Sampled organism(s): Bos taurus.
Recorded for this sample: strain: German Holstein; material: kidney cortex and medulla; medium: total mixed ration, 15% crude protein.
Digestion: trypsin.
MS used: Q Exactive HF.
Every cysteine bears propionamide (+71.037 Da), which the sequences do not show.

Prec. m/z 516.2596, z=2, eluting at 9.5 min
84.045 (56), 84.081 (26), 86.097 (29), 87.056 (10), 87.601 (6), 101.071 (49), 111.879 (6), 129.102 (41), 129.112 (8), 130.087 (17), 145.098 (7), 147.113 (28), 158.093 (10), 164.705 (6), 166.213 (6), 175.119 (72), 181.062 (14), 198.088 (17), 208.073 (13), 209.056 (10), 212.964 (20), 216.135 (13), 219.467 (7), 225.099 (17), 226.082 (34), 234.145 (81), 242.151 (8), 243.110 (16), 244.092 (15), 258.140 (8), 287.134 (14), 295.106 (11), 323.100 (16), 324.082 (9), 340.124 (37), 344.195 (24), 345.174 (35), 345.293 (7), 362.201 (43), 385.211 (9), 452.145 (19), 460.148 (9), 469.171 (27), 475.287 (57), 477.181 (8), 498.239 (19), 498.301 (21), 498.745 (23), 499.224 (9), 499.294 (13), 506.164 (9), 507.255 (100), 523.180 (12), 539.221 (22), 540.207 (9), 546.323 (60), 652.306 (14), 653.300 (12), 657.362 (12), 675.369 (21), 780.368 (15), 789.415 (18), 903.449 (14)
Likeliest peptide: QNNEALQSK
How sure: very high, 99%
Mods: none; Precursor mass error: +0.3 ppm; Bond coverage: 8 of 8; Protein: 2,4-dienoyl-CoA reductase [(3E)-enoyl-CoA-producing], mitochondrial (DECR1, A0A3Q1LNW7); Termini: one end was not made by the enzyme; Order not fixed by the main ion series: none
Peaks accounted for: 84.05 = Imm-E-H2O; 84.08 = Imm-K-NH3; 86.10 = Imm-L/I; 87.06 = Imm-N; 101.07 = a1; 129.10 = y1-H2O; 130.09 = y1-NH3; 147.11 = y1; 216.14 = y2-H2O; 225.10 = b2-H2O; 226.08 = b2-NH3; 234.15 = y2; 242.15 = internal LQ; 243.11 = b2; 244.09 = internal NE; 340.12 = b3-NH3; 344.20 = y3-H2O; 345.17 = y3-NH3; 362.20 = y3; 469.17 = b4-NH3; 475.29 = y4; 507.26 = precursor-H2O 2+; 539.22 = b5-H2O; 540.21 = b5-NH3; 546.32 = y5; 652.31 = b6-H2O; 653.30 = b6-NH3; 657.36 = y6-H2O; 675.37 = y6; 780.37 = b7-H2O; 789.42 = y7; 903.45 = y8